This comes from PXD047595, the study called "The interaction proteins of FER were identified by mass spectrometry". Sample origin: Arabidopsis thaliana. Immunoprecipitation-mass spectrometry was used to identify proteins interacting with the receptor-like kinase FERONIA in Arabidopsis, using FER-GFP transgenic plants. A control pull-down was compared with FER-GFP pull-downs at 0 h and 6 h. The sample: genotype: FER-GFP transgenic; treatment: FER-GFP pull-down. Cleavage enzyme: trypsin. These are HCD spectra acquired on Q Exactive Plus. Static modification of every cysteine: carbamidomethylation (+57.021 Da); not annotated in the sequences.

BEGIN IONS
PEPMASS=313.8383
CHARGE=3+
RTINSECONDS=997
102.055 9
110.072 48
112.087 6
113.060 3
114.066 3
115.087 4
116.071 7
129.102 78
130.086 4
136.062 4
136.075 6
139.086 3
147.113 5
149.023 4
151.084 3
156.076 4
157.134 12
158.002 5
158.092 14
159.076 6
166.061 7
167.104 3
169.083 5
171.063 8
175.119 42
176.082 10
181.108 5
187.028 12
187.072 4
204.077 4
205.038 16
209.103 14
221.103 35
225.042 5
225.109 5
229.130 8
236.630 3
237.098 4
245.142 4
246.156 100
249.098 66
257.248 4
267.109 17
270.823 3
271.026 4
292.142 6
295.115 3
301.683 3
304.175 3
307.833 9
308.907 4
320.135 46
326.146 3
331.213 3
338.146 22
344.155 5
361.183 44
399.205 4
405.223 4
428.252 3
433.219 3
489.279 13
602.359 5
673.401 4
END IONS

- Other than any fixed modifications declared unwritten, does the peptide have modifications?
  No, none.

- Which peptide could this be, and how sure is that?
  EHALKDAR
Certainty: very strong
Could also be: none close

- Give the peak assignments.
  102.055: a1+; 110.072: immonium H; 112.087: immonium R-NH3; 158.092: y1-NH3+; 159.076: int DA-CO; 175.119: y1+; 181.108: int HA-CO; 187.072: int DA; 209.103: int HA; 229.130: y2-NH3+; 236.630: y4-NH3++; 245.142: y4++; 246.156: y2+; 249.098: b2-H2O+; 267.109: b2+; 270.823: y7+++; 301.683: y5++; 307.833: precursor-H2O+++; 320.135: b3-H2O+; 338.146: b3+; 344.155: y3-NH3+; 361.183: y3+; 428.252: int ALKD; 433.219: b4-H2O+; 489.279: y4+; 602.359: y5+; 673.401: y6+